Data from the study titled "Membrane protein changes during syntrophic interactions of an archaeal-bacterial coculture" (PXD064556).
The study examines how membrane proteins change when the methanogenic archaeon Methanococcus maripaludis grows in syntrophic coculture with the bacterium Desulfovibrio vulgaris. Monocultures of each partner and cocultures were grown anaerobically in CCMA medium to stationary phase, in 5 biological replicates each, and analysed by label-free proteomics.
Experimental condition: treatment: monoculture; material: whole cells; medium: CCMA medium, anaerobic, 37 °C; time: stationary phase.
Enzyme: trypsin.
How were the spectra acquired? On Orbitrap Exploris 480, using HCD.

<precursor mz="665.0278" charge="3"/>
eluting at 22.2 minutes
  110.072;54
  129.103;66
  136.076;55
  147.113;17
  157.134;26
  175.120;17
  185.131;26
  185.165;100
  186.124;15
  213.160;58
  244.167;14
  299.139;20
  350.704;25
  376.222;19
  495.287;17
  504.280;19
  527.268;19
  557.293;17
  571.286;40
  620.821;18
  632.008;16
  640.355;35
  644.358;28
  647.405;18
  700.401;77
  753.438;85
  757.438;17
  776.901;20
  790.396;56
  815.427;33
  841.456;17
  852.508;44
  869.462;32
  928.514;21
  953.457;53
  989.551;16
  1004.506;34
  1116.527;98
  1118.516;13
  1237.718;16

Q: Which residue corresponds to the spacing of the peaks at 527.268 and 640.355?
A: The residue mass of leucine or isoleucine (L/I) is 113.084, which matches the gap of 113.087.

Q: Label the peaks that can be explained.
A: 175.120 y1 +R, 527.268 y4 +TNH, 640.355 y5 +L, 753.438 y6 +L, 852.508 y7 +V, 495.287 y8 2+ +H, 776.901 y13 2+, 869.462 y15 2+ +GK, 632.008 y17 3+ +GV, 1004.506 b10, 571.286 b11 2+ +H, 620.821 b12 2+ +V, 129.103 a2, 185.165 int(VL-CO), 186.124 int(GK), 213.160 int(VL), 110.072 imm. H, 136.076 imm. Y

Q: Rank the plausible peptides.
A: VGVGKEGDVYHVLLTNHR
Conf.: firm, 99%
Looks chimeric with: IASDLKKPIVLDPVGAGATK, charge 3, m/z 665.06; its peaks: 147.113 y1, 185.131 b2, 376.222 y4, 504.280 y6, 700.401 y8, 815.427 y9, 928.514 y10, 1237.718 y13